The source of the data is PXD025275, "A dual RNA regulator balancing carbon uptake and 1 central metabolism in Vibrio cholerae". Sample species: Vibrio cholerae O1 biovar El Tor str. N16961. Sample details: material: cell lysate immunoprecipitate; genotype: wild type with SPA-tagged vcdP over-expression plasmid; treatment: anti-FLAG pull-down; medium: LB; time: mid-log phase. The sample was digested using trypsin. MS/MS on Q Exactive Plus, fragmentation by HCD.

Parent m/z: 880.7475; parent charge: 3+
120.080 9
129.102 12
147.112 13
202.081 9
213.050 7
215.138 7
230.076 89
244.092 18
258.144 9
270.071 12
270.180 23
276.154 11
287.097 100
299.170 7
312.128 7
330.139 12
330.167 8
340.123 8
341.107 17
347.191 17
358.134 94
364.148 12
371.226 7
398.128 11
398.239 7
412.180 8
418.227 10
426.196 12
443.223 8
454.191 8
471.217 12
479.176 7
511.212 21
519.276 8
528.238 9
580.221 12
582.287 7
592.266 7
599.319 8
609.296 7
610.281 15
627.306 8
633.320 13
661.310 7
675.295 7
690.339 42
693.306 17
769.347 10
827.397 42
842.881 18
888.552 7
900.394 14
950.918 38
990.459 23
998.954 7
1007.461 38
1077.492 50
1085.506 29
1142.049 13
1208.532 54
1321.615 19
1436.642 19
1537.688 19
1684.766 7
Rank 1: NDGALGVITDFTDIMSYHGNTAAEK (prob. 99%)
Molecular formula: C113H174N30O41S; Monoisotopic mass: 2639.2173 Da; Intensity explained: 91%; Bond coverage: 23 of 24; Protein match: Outer membrane protein U (ompU, P0C6Q6); Location: 125-149; Observed mass: 2639.221 Da
Peak annotations: immonium F = 120.080, y1-H2O+ = 129.102, y1+ = 147.112, a2+ = 202.081, b2-NH3+ = 213.050, IT internal = 215.138, b2+ = 230.076, DGA internal = 244.092, y2-H2O+ = 258.144, b3-NH3+ = 270.071, LGV internal = 270.180, y2+ = 276.154, b3+ = 287.097, GALG internal = 299.170, a4+ = 330.139, y3-NH3+ = 330.167, b4-H2O+ = 340.123, b4-NH3+ = 341.107, y3+ = 347.191, b4+ = 358.134, TDF internal = 364.148, GVIT internal = 371.226, y4+ = 418.227, a5+ = 443.223, b5-NH3+ = 454.191, b5+ = 471.217, DFTD internal = 479.176, b6-NH3+ = 511.212, y5+ = 519.276, b6+ = 528.238, b7-H2O+ = 609.296, b7-NH3+ = 610.281, b7+ = 627.306, y6+ = 633.320, y12++ = 661.310, y7+ = 690.339, y14++ = 769.347, y8+ = 827.397, y15++ = 842.881, y16++ = 900.394, y17++ = 950.918, y9+ = 990.459, y18-NH3++ = 998.954, y18++ = 1007.461, y10+ = 1077.492, y20++ = 1085.506, y21++ = 1142.049, y11+ = 1208.532, y12+ = 1321.615, y13+ = 1436.642, y14+ = 1537.688, y15+ = 1684.766